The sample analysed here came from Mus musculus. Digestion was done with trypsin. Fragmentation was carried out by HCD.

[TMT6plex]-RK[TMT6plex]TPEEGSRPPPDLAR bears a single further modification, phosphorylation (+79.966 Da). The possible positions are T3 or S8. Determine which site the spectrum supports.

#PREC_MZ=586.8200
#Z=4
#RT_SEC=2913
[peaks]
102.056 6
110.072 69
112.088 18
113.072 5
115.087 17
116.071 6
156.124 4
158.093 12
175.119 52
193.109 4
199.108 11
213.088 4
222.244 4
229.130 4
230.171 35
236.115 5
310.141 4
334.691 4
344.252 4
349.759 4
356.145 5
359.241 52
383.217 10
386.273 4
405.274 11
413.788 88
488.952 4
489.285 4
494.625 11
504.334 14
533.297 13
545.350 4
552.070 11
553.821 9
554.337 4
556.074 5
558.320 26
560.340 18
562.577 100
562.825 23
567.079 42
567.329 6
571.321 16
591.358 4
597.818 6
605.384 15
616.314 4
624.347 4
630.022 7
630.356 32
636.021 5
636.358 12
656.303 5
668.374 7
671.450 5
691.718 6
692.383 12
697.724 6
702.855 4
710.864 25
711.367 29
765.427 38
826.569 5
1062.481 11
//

ion(s): y10++ at 533.297, y11++ at 597.818 and y13++ at 710.864 | fits: T3 | does not fit: S8. Assigned site T3: [TMT6plex]-RK[TMT6plex]T[Phospho]PEEGSRPPPDLAR.

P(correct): 99%
Annotated peaks: imm. E 102.056, imm. R-NH3 112.088, y1-NH3 158.093, y1 175.119, y2-NH3 229.130, cleaved tag 230.171, int. PPD 310.141, y6++ 334.691, int. PEE 356.145, y3 359.241, y7++ 383.217, b1 386.273, b3-H3PO4++ 413.788, y10++ 533.297, y5 571.321, b6-H3PO4++ 591.358, y11++ 597.818, int. PEEGSR 656.303, y6 668.374, y13++ 710.864, y13++ isotope 711.367, y7 765.427, b3-H3PO4 826.569